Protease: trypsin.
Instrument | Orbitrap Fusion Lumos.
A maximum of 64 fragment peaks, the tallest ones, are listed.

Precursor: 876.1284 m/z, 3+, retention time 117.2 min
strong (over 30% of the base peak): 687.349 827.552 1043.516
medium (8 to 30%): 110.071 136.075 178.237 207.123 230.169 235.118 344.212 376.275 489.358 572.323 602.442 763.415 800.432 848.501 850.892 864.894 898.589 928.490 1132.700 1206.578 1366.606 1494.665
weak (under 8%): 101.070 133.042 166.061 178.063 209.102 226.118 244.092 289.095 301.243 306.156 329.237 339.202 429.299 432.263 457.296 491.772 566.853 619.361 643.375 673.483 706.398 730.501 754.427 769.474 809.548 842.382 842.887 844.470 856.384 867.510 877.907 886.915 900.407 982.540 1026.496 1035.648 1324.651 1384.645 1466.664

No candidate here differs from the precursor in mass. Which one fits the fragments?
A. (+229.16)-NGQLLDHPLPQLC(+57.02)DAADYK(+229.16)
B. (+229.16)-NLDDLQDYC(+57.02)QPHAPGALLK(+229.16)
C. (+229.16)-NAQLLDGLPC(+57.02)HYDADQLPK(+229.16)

Answer: B ((+229.16)-NLDDLQDYC(+57.02)QPHAPGALLK(+229.16)).

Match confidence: firm, 99%
Assigned peaks: y6 = 827.55, b7 = 1043.52, b4 = 687.35, tag ion = 230.17, internal PH = 235.12, y7 = 898.59, y1 = 376.28, Imm-Y = 136.08, b6 = 928.49, internal PH-CO = 207.12, b5 = 800.43, b8 = 1206.58, b10 = 1494.67, y2 = 489.36, b3 = 572.32, b12++ = 864.89, b1 = 344.21, Imm-H = 110.07, y9 = 1132.70, y3 = 602.44, b9 = 1366.61, y5 = 730.50, y9++ = 566.85, a10 = 1466.66, Imm-C(cam) = 133.04, internal C(+57.02)Q = 289.10, b2 = 457.30, internal QP = 226.12, internal QD = 244.09, internal PHA = 306.16, internal PGAL = 339.20, a2 = 429.30, b13++ = 900.41, y8 = 1035.65, internal HA = 209.10, Imm-Q = 101.07, y4 = 673.48, b12-NH3++ = 856.38, b7-NH3 = 1026.50